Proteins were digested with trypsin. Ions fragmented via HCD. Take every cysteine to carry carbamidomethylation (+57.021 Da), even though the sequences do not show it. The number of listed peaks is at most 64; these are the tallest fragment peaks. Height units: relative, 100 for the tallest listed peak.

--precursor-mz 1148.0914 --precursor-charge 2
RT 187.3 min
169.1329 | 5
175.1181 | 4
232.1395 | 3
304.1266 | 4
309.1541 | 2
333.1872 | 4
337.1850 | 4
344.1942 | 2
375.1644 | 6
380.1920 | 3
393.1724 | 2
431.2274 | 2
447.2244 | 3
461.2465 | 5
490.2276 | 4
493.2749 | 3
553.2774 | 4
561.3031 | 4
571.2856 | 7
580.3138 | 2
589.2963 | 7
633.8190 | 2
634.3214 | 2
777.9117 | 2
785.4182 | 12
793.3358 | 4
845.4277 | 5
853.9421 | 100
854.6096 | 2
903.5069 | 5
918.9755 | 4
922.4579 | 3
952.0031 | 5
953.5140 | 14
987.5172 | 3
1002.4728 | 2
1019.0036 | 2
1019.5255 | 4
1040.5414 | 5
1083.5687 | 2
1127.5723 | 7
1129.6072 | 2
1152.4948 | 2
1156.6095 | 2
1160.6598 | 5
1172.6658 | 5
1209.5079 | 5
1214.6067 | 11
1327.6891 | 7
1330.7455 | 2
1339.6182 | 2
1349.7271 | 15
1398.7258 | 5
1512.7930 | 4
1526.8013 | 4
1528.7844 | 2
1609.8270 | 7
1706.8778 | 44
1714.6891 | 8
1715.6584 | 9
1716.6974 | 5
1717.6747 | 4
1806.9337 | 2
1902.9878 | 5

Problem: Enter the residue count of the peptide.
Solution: It has 23 residues.

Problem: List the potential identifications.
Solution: FSSAPVPPNALSSSPAPNIQTGR
Posterior probability: 99%
Other candidates: n/a

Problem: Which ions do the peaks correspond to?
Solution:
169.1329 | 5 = none
175.1181 | 4 = y1
232.1395 | 3 = y2
304.1266 | 4 = b3-H2O
309.1541 | 2 = internal PPN
333.1872 | 4 = y3
337.1850 | 4 = none
344.1942 | 2 = none
375.1644 | 6 = b4-H2O
380.1920 | 3 = internal PPNA
393.1724 | 2 = b4
431.2274 | 2 = none
447.2244 | 3 = none
461.2465 | 5 = y4
490.2276 | 4 = b5
493.2749 | 3 = internal PPNAL
553.2774 | 4 = none
561.3031 | 4 = a6
571.2856 | 7 = b6-H2O
580.3138 | 2 = none
589.2963 | 7 = b6
633.8190 | 2 = none
634.3214 | 2 = none
777.9117 | 2 = none
785.4182 | 12 = y7
793.3358 | 4 = none
845.4277 | 5 = y17-NH3 2+
853.9421 | 100 = y17 2+
854.6096 | 2 = none
903.5069 | 5 = none
918.9755 | 4 = none
922.4579 | 3 = none
952.0031 | 5 = y19 2+
953.5140 | 14 = y9
987.5172 | 3 = y20 2+
1002.4728 | 2 = none
1019.0036 | 2 = none
1019.5255 | 4 = none
1040.5414 | 5 = y10
1083.5687 | 2 = none
1127.5723 | 7 = y11
1129.6072 | 2 = none
1152.4948 | 2 = none
1156.6095 | 2 = none
1160.6598 | 5 = none
1172.6658 | 5 = none
1209.5079 | 5 = none
1214.6067 | 11 = y12
1327.6891 | 7 = y13
1330.7455 | 2 = none
1339.6182 | 2 = none
1349.7271 | 15 = none
1398.7258 | 5 = y14
1512.7930 | 4 = none
1526.8013 | 4 = none
1528.7844 | 2 = none
1609.8270 | 7 = y16
1706.8778 | 44 = y17
1714.6891 | 8 = none
1715.6584 | 9 = none
1716.6974 | 5 = none
1717.6747 | 4 = none
1806.9337 | 2 = none
1902.9878 | 5 = y19

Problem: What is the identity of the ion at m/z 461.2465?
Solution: The ion y4 accounts for m/z 461.2465: the last 4 residues (QTGR), charge 1+.

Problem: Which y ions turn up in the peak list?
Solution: y1, y2, y3, y4, y7, y9, y10, y11, y12, y13, y14, y16, y17, y19 and y20.